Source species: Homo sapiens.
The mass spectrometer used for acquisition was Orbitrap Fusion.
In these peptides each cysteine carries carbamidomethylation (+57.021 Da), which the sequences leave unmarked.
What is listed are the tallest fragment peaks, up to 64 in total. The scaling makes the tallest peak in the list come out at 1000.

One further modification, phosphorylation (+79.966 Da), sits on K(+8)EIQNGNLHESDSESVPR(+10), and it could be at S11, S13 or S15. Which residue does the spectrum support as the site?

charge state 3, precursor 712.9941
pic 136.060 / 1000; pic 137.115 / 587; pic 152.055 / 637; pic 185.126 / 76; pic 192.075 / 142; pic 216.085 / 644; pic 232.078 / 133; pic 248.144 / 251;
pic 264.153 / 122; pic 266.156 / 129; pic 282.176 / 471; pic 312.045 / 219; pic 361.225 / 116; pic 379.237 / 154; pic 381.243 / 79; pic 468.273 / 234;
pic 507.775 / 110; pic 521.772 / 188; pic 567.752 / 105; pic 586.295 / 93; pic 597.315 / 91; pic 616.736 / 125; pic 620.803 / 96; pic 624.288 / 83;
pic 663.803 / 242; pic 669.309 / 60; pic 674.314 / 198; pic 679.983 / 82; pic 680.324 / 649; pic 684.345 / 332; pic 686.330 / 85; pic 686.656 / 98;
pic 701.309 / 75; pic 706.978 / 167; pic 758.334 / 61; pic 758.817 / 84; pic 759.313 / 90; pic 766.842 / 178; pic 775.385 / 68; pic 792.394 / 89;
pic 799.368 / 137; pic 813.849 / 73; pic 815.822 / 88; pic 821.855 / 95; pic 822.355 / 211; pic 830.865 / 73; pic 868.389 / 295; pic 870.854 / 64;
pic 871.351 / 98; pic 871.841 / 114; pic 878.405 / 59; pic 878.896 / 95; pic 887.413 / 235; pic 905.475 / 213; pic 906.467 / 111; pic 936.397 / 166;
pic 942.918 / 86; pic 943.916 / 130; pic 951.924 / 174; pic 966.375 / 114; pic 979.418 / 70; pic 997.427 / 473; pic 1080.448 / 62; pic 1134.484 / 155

Site: S11. Peptide: K(+8)EIQNGNLHES(ph)DSESVPR(+10). Checked against y6 at 684.345 and y7 at 799.368: S11 fits, no fit for S13. Modification at S11 explains y4 at 468.273, y6 at 684.345 and y7 at 799.368; modification at S15 does not.

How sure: confident, 99%
What each peak is: 185.13 = y1 +R(+10); 282.18 = y2 +P; 381.24 = y3 +V; 468.27 = y4 +S; 597.32 = y5 +E; 684.35 = y6 +S; 799.37 = y7 +D; 966.38 = y8 +S(ph); 616.74 = y10 2+ +HE; 758.82 = y13 2+ +GNL; 815.82 = y14 2+ +N; 936.40 = y16 2+ +IQ; 266.16 = b2 +K(+8)E; 379.24 = b3 +I; 792.39 = b7; 905.48 = b8 +L; 521.77 = b9 2+ +H; 586.30 = b10 2+ +E; 868.39 = y8-H3PO4; 997.43 = y9-H3PO4; 1134.48 = y10-H3PO4; 567.75 = y10-H3PO4 2+; 624.29 = y11-H3PO4 2+; 766.84 = y14-H3PO4 2+; 830.87 = y15-H3PO4 2+; 870.85 = y15-H2O 2+; 871.35 = y15-NH3 2+; 887.41 = y16-H3PO4 2+; 951.92 = y17-H3PO4 2+; 248.14 = b2-H2O; 361.23 = b3-H2O; 775.39 = b7-NH3; 620.80 = b11-H3PO4 2+; 680.32 = p-H3PO4 3+; 706.98 = p-H2O 3+; 759.31 = y13 2+ isotope; 871.84 = y15-NH3 2+ isotope; 906.47 = b8 isotope